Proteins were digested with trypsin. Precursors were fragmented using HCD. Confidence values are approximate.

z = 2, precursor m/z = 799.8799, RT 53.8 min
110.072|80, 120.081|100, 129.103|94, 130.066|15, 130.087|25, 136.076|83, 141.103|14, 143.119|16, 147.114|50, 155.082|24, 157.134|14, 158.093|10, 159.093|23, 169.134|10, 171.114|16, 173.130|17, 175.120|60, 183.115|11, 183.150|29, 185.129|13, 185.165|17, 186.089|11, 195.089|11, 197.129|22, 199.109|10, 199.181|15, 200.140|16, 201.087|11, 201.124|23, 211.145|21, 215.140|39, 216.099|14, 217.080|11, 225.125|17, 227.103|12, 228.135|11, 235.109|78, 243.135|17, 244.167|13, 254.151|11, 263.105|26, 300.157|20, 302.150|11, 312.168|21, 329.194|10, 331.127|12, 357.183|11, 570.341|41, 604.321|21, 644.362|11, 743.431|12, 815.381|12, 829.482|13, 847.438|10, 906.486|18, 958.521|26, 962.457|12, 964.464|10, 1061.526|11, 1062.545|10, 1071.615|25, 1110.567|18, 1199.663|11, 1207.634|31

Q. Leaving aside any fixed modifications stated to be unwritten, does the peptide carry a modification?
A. Nope.

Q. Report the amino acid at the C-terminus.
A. K (lysine).

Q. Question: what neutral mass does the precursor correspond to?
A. 1597.745 Da, i.e. (m/z − 1.00728) × 2.

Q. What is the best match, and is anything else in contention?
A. DFEPGFYVNHFVK
Confidence in the match: 0.90

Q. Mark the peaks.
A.
* 120.081 = immonium F
* 129.103 = y1-H2O
* 136.076 = immonium Y
* 110.072 = immonium H
* 235.109 = a2
* 147.114 = y1
* 1207.634 = y10
* 263.105 = b2
* 130.087 = y1-NH3
* 604.321 = y10++
* 906.486 = y7
* 1110.567 = y9
* 743.431 = y6
* 644.362 = y5
* 302.150 = internal-PGF

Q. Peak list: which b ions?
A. b2.

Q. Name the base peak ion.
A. At m/z 120.081 the ion is immonium F, which denotes the immonium ion of phenylalanine.

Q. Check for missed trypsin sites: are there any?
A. None were missed.

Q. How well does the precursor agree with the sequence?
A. By calculation the m/z is 799.8855, which means an error of -7.1 ppm.